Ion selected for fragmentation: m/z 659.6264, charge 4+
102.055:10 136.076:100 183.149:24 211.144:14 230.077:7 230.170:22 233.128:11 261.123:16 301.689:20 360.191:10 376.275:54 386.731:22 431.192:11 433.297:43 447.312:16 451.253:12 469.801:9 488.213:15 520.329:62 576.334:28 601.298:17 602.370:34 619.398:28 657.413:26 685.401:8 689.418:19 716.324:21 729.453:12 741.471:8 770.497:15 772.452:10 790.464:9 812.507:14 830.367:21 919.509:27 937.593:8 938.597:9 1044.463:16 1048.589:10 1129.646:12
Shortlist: {"[TMT6plex]-GAFALTEPLPYVGVDTGVVSGK[TMT6plex]": 0.90}
Molecular formula: C116[13C]8H197N25[15N]2O35
Mass error: +3.4 ppm
Cleavages seen: 9 of 21
Order taken from the database: G1-A4, P8-L9, P10-V18
Interpreted peaks:
102.055 10 imm(E)
136.076 100 imm(Y)
183.149 24 int. PL-CO
211.144 14 int. PL
230.077 7 n/a
230.170 22 tag ion
233.128 11 int. PY-CO
261.123 16 int. PY
301.689 20 y4-NH3^2+
360.191 10 int. PYV
376.275 54 y1
386.731 22 n/a
431.192 11 n/a
433.297 43 y2
447.312 16 n/a
451.253 12 n/a
469.801 9 n/a
488.213 15 n/a
520.329 62 y3
576.334 28 b4
601.298 17 n/a
602.370 34 y4-NH3
619.398 28 y4
657.413 26 n/a
685.401 8 n/a
689.418 19 b5
716.324 21 n/a
729.453 12 n/a
741.471 8 n/a
770.497 15 n/a
772.452 10 b6-H2O
790.464 9 b6
812.507 14 n/a
830.367 21 n/a
919.509 27 b7
937.593 8 n/a
938.597 9 n/a
1044.463 16 n/a
1048.589 10 n/a
1129.646 12 b9

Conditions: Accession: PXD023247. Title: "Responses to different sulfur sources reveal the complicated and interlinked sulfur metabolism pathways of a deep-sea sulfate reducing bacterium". The sample was sourced from Oceanidesulfovibrio marinus. The sample: run type: fraction series; strain: CS1; material: cells. The proteins had been digested by trypsin. The measurements used Q Exactive Plus as the mass spectrometer and HCD for fragmentation.